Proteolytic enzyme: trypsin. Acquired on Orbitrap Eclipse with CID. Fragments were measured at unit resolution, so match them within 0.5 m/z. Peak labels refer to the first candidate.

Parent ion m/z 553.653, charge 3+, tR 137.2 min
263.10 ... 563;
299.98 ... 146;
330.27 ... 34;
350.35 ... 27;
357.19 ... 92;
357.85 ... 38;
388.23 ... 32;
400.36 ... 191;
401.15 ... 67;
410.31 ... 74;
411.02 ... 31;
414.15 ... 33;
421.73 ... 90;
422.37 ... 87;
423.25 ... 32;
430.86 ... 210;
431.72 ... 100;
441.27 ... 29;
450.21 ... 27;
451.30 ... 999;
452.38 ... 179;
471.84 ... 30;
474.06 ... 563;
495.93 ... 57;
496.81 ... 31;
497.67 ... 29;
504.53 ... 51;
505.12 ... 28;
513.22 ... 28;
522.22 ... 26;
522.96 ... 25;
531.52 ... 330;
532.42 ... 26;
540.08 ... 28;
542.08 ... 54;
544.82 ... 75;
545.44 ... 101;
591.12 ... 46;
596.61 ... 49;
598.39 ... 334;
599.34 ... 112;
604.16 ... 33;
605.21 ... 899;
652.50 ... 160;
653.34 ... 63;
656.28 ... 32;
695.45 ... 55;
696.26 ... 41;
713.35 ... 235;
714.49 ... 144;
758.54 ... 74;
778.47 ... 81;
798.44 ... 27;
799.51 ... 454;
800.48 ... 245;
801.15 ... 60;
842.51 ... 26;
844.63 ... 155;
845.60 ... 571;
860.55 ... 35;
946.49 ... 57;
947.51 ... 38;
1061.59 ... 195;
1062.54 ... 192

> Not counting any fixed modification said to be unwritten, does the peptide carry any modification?
Yes, namely a TMTpro tag on the N-terminus and a TMTpro tag on K8.

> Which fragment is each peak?
y1: 451.30
y2: 598.39
y2^2+: 299.98
y3: 713.35
y3^2+: 357.19
y4: 860.55
y4^2+: 430.86
y5^2+: 504.53
b3: 652.50
b4: 799.51
b4^2+: 400.36
b5: 946.49
b5^2+: 474.06
b6: 1061.59
b6^2+: 531.52
b7^2+: 605.21
y3-H2O: 695.45
y4-H2O: 842.51
y4-H2O^2+: 421.73
y1 13C: 452.38
y2 13C: 599.34
b3 13C: 653.34
b4 13C: 800.48
b5 13C: 947.51

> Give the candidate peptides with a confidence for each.
[TMTpro]-LSFFFDFK[TMTpro]
Estimated confidence: secure, 99%

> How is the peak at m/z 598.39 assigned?
Ion y2 is the peak at m/z 598.39: the last 2 residues (FK), charge 1+.

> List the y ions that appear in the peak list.
y1, y2, y3, y4 and y5.